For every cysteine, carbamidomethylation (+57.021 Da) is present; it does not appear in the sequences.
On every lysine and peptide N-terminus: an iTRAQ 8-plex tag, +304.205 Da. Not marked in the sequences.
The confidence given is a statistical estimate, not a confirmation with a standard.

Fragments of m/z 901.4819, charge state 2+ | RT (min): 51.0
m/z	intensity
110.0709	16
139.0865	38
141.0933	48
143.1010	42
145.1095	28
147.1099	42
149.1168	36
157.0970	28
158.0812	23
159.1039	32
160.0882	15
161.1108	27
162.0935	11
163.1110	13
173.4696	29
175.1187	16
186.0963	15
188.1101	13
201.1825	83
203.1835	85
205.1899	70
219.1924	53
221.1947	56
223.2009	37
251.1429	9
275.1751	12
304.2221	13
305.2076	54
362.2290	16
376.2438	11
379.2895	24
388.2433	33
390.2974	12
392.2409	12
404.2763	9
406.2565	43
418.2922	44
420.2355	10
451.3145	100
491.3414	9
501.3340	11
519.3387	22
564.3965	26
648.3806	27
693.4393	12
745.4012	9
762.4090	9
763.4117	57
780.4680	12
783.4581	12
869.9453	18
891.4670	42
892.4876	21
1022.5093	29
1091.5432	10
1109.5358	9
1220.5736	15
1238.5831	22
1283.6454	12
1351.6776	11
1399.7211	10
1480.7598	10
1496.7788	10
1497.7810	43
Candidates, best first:
* TLEDQMSELK - strong
Theoretical neutral mass: 1800.9753 Da; Error: -14.4 ppm; Intensity explained: 32%; Bonds covered: 9 of 9; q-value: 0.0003; Protein match: Myosin heavy chain 8 (MYH8, A0A8W4FM10); Location: 1248-1257; Taxon: Sus scrofa
Annotated peaks: whole tag at 305.2076, b1 at 406.2565, y1 at 451.3145, a2 at 491.3414, b2-H2O at 501.3340, b2 at 519.3387, y2 at 564.3965, b3 at 648.3806, y3 at 693.4393, b4-H2O at 745.4012, b4 at 763.4117, y4 at 780.4680, b5 at 891.4670, precursor-H2O(2+) at 892.4876, b6 at 1022.5093, b7-H2O at 1091.5432, b7 at 1109.5358, b8-H2O at 1220.5736, b8 at 1238.5831, y8 at 1283.6454, b9 at 1351.6776

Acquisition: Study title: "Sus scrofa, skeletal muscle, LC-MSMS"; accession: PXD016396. This one is from Sus scrofa domesticus. Experimental condition: run type: fraction series; strain: Duroc x Landrace x Large White crossbred; material: longissimus dorsi skeletal muscle; multiplexed diets: control (1.31% lysine), lysine deficiency (0.83% lysine), lysine rescue, pooled reference; fraction: 8. Digestion enzyme: trypsin. The spectra come from Orbitrap Fusion, and fragmentation was by HCD.